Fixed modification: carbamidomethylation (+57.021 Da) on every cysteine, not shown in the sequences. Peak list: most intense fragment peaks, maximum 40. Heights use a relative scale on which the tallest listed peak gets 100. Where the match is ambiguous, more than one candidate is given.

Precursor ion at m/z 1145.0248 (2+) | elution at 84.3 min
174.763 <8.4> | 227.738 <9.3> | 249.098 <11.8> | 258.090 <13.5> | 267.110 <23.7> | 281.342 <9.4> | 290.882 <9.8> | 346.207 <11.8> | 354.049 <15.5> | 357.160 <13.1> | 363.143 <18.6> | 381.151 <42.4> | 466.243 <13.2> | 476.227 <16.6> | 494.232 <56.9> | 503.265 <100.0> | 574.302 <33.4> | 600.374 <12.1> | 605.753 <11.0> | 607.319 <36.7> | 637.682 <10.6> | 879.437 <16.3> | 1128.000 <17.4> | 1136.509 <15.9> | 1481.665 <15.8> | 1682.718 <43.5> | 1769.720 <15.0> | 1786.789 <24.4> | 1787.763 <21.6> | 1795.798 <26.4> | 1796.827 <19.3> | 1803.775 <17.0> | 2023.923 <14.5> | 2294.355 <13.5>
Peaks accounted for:
m/z 503.27: y4
m/z 574.30: y5 +A
m/z 1481.67: y13
m/z 1682.72: y15 +SN
m/z 1795.80: y16 +I
m/z 267.11: b2 +EH
m/z 381.15: b3 +N
m/z 494.23: b4 +I
m/z 607.32: b5 +I
m/z 879.44: b8 +SNA
m/z 1786.79: b16
m/z 249.10: b2-H2O
m/z 363.14: b3-H2O
m/z 476.23: b4-H2O
m/z 605.75: b11-NH3^2
m/z 466.24: a4
m/z 1136.51: precursor-NH3^2
m/z 258.09: internal PC
m/z 357.16: internal PCV
Top candidate: EHNIISNASCTTNCLAPCVK [0.90]
PTMs: only the fixed ones
Theoretical neutral mass: 2288.0348 Da
Precursor error: +0.1 ppm
Intensity explained: 72%
Bond coverage: 8 of 19
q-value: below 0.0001
Protein: Glyceraldehyde-3-phosphate dehydrogenase (gap, O67161)
Observed mass: 2288.035 Da
Residues the ladder does not order: E1-H2, S6-N7, S9-L15, P17-K20

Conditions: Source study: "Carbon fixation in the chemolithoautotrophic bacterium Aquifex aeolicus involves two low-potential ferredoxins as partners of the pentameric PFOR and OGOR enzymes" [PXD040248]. The sample was prepared from Aquifex aeolicus. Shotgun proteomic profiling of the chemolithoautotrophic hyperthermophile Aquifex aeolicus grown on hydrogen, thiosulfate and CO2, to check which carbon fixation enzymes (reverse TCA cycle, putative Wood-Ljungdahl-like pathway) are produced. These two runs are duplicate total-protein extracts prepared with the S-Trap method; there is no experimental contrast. Proteins were subjected to digestion with trypsin. Spectra were acquired by HCD fragmentation; the instrument was Q Exactive.